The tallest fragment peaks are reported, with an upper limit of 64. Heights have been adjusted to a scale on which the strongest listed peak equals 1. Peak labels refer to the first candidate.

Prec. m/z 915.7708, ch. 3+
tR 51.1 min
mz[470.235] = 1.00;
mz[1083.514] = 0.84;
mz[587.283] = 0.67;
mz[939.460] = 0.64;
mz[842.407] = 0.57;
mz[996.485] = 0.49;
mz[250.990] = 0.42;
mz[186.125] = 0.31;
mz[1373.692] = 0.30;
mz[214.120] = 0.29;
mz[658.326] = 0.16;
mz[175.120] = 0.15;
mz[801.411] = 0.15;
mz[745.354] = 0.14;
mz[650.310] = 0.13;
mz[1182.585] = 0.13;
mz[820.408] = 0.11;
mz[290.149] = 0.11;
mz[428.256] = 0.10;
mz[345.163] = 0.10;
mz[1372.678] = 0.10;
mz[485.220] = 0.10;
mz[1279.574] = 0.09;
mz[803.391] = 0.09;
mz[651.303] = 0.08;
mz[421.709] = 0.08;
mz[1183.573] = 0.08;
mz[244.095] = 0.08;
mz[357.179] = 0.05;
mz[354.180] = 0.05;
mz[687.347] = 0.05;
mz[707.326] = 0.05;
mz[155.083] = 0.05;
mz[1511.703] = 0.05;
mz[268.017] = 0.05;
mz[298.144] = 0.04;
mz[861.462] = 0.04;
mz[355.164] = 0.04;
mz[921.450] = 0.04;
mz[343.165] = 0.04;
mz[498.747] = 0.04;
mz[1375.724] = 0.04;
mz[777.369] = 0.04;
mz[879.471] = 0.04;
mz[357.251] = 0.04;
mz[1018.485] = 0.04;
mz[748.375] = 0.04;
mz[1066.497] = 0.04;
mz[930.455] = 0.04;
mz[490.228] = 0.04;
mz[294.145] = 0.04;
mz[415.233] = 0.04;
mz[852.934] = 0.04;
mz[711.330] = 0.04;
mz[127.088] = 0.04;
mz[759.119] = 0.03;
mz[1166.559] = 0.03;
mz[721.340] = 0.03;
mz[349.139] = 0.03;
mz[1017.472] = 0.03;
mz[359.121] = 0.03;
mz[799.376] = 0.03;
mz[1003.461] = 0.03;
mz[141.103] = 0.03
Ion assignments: y1+ +R (175.120), y2+ +D (290.149), y4+ +AE (490.228), y5+ +P (587.283), y5++ (294.145), y6+ +A (658.326), y7+ +S (745.354), y8+ +P (842.407), y8++ (421.709), y9+ +P (939.460), y9++ (470.235), y10+ +G (996.485), y10++ (498.747), y11+ +S (1083.514), y12+ +V (1182.585), y9-H2O+ (921.450), y11-NH3+ (1066.497), int(GP-CO) (127.088), int(GP) (155.083), int(NV-CO) (186.125), int(NV) (214.120), int(DQ) (244.095), int(PAE) (298.144), int(DQV) (343.165), int(NVM) (345.163), int(DDQ) (359.121)
Peptide call: [+42.0106]-NKNVMSAFGLTDDQVSGPPSAPAEDR (prob. 0.90)
PTMs: acetylation on the N-terminus
Molecular formula: C115H181N33O43S
Intensity explained: 69%
Bonds covered: 11 of 25
Protein match: Protein TFG (TFG, Q92734)

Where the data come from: Taxon: Homo sapiens. The peptide ions were fragmented by HCD.